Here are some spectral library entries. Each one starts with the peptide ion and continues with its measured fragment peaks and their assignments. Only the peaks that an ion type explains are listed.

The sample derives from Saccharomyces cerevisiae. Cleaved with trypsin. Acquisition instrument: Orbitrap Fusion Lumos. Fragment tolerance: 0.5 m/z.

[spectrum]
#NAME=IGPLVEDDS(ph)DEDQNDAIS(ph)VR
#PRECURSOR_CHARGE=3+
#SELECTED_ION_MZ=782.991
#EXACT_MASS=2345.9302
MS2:
{175.1, 368} [y1]
{268.2, 309} [b3]
{274.2, 317} [y2]
{343.2, 778} [y3-98]
{441.2, 250} [y3]
{456.3, 936} [y4-98]
{457.4, 212} [y4-98 isotope]
{480.3, 327} [b5]
{527.3, 999} [y5-98]
{528.3, 154} [y5-98 isotope]
{554.2, 370} [y4]
{609.2, 166} [b6]
{625.3, 339} [y5]
{642.4, 652} [y6-98]
{643.5, 289} [y6-98 isotope]
{724.4, 193} [b7]
{756.3, 698} [y7-98]
{757.2, 229} [y7-98 isotope]
{853.3, 178} [b15-18^2 or b15-17^2]
{982.5, 159} [y8]
How sure: 0.98

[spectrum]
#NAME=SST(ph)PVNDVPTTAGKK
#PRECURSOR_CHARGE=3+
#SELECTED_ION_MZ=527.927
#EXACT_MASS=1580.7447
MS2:
{129.1, 312} [y1-18]
{147.1, 180} [y1]
{175.1, 97} [b2]
{258.2, 93} [y2-17 or b3-98]
{332.3, 123} [y3]
{351.9, 608} [y7^2]
{504.3, 228} [y5]
{552.2, 109} [b5]
{556.3, 146} [y11-18^2]
{605.3, 262} [y6 or b13-98^2]
{666.3, 145} [b6]
{684.4, 113} [y7-18]
{702.4, 999} [y7]
{703.3, 394} [y7 isotope]
{764.3, 100} [b7-17]
{1030.6, 175} [y10]
How sure: 0.90
Not ruled out: S(ph)STPVNDVPTTAGKK, probability 0.05; SS(ph)TPVNDVPTTAGKK, probability 0.05

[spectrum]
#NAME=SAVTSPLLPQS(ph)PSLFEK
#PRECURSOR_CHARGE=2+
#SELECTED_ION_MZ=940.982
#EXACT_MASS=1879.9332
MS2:
{147.1, 221} [y1]
{159.0, 292} [b2]
{258.0, 441} [b3]
{341.3, 218} [b4-18]
{423.2, 208} [y3]
{428.2, 320} [b5-18]
{536.4, 298} [y4]
{557.1, 271} [y9^2]
{623.6, 189} [y5]
{720.4, 927} [y6]
{721.3, 181} [y6 isotope]
{789.5, 372} [y7-98]
{1014.6, 999} [y9-98]
{1112.5, 604} [y9]
{1113.7, 329} [y9 isotope]
{1127.5, 253} [y10-98]
{1337.7, 179} [y12-98]
How sure: 0.98

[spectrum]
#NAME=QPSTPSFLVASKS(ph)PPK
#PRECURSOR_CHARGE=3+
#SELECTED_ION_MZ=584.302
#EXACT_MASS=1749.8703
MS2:
{129.1, 412} [y1-18]
{147.1, 342} [y1]
{171.1, 304} [y3^2]
{244.1, 406} [y2]
{341.2, 999} [y3]
{362.2, 238} [y6^2]
{397.8, 325} [y7^2]
{410.3, 573} [y4-98]
{508.1, 258} [y4]
{549.3, 239} [b11-18^2]
{620.5, 270} [y12-98^2 or y11^2]
{696.3, 531} [y7-98]
{727.4, 498} [b7-18]
{728.4, 229} [b7-18 isotope]
{795.4, 348} [y8-98]
{840.3, 336} [b8-18]
How sure: 0.90
Not ruled out: QPSTPSFLVAS(ph)KSPPK, probability 0.05